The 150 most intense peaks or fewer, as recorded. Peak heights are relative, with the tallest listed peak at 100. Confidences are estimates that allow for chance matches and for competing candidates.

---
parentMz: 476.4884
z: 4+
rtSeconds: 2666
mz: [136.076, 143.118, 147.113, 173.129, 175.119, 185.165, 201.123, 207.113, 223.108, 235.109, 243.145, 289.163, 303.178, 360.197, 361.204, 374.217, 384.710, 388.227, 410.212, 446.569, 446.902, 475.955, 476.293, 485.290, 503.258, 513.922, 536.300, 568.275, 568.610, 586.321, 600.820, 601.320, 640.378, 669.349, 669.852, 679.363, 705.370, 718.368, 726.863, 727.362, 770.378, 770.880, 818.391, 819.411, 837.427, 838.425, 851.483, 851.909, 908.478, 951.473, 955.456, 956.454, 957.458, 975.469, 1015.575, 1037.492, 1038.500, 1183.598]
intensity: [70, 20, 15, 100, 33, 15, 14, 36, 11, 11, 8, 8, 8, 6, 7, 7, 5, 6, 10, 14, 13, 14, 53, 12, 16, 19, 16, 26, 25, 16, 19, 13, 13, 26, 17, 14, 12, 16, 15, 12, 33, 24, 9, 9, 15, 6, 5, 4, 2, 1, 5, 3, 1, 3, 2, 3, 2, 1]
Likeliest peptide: SLYSDHELRALDEAQR
Match probability: 0.99
PTMs: none
Chemical formula: C80H127N25O29
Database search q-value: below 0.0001
Protein match: Large ribosomal subunit protein mL46 (Mrpl46, Q9EQI8)
Organism: Mus musculus
Precursor neutral mass: 1901.924 Da
Order not shown by the fragments: S1-L2, L8-D12
Peak labels: a2 (173.129) | imm(Y) (136.076) | y1 (175.119) | y13 2+ (770.378) | y14 3+ (568.275) | y11 2+ (669.349) | y14 3+ iso1 (568.610) | y13 2+ iso1 (770.880) | y10 2+ (600.820) | y13 3+ (513.922) | y11 2+ iso1 (669.852) | y4 (503.258) | y9 2+ (536.300) | y12 2+ (726.863) | b2 (201.123) | y11 3+ (446.569) | y11 3+ iso1 (446.902) | y10 2+ iso1 (601.320) | y12 2+ iso1 (727.362) | y2 (303.178) | y3 (374.217) | y14 2+ (851.909) | y10-NH3 (1183.598)

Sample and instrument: Derived from Mus musculus. Conditions of this sample: material: nuclear extract; extract: GFP-trap immunoprecipitate. Digestion of the proteins employed trypsin. How were the spectra acquired? On Q Exactive HF-X, using HCD.